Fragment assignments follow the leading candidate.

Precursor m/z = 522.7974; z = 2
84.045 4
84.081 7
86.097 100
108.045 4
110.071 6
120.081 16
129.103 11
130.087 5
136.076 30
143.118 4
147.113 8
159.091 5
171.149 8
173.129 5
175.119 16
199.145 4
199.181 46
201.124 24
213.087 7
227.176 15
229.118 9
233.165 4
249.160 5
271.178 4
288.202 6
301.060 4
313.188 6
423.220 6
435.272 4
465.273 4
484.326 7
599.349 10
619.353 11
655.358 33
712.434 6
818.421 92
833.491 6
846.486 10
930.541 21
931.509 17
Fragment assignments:
- y1 +R, 175.119
- y2 +L, 288.202
- y3 +F, 435.272
- y5 +GY, 655.358
- y6 +Y, 818.421
- y7 +L, 931.509
- b2 +IL, 227.176
- y2-NH3, 271.178
- a2, 199.181
- L/I immonium, 86.097
- F immonium, 120.081
- Y immonium, 136.076
Candidate peptides:
1) ILYGYFLR: high
PTMs: none; Formula: C53H77N11O11; Precursor mass error: -0.1 ppm; Intensity explained: 65%; Organism: Sordaria macrospora; Stretches of unproven order: G4-Y5

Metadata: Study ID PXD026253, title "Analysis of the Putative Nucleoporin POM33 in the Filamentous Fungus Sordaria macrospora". Sample from Sordaria macrospora. Mycelium grown 3 d in liquid BMM; anti-TagRFP-T immunoprecipitation on Protein G Dynabeads; SDS-PAGE, lanes cut into 4 pieces, tryptic in-gel digestion, C18 StageTips; nanoLC C18 94 min gradient, Q Exactive HF, top10 HCD DDA; MaxQuant LFQ. Recorded for this sample: material: mycelium; medium: biomalt maize medium (BMM), liquid; time: 3 days growth; extract: anti-TagRFP-T pulldown, in-gel tryptic digest. Protease for the digest: trypsin. Mass spectrometer: Q Exactive HF. Processing: isotope clusters collapsed and converted to charge 1; other peaks left as measured.